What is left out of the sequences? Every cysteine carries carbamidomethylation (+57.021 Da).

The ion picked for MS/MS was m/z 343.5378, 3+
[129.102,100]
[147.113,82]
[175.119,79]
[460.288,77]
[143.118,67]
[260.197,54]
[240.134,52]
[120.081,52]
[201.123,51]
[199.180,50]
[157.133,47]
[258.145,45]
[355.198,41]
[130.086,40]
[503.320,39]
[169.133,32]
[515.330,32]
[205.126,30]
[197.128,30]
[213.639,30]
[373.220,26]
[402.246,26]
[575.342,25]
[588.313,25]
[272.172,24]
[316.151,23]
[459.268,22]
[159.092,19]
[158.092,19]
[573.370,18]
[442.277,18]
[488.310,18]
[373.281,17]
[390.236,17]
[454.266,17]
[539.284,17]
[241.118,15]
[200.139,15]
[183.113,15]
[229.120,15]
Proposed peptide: KEPVSDILK
Reliability: confident, 99%
Precursor mass error: +0.2 ppm | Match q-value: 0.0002 | Source protein: Ectonucleotide pyrophosphatase/phosphodiesterase family member 1 (ENPP1, P22413) | Location: 905-913 | Species: Homo sapiens
Annotated peaks:
[129.102,100] (y1-H2O)
[147.113,82] (y1)
[175.119,79] (none)
[460.288,77] (none)
[143.118,67] (none)
[260.197,54] (y2)
[240.134,52] (b2-H2O)
[120.081,52] (none)
[201.123,51] (none)
[199.180,50] (none)
[157.133,47] (none)
[258.145,45] (b2)
[355.198,41] (b3)
[130.086,40] (y1-NH3)
[503.320,39] (none)
[169.133,32] (none)
[515.330,32] (none)
[205.126,30] (none)
[197.128,30] (none)
[213.639,30] (none)
[373.220,26] (none)
[402.246,26] (none)
[575.342,25] (y5)
[588.313,25] (none)
[272.172,24] (none)
[316.151,23] (int(SDI))
[459.268,22] (none)
[159.092,19] (none)
[158.092,19] (none)
[573.370,18] (none)
[442.277,18] (none)
[488.310,18] (y4)
[373.281,17] (y3)
[390.236,17] (none)
[454.266,17] (b4)
[539.284,17] (none)
[241.118,15] (b2-NH3)
[200.139,15] (none)
[183.113,15] (none)
[229.120,15] (none)

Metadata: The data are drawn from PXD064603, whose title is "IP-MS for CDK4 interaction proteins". The sample material stems from Homo sapiens. Experimental condition: strain: HEK-293T; material: cells; genotype: Flag empty vector; treatment: anti-Flag immunoprecipitation; time: 48 h after transfection; extract: Flag M2-agarose pull-down, SDS-PAGE. Protein cleavage by trypsin. The spectra come from Orbitrap Fusion Lumos, and fragmentation was by HCD.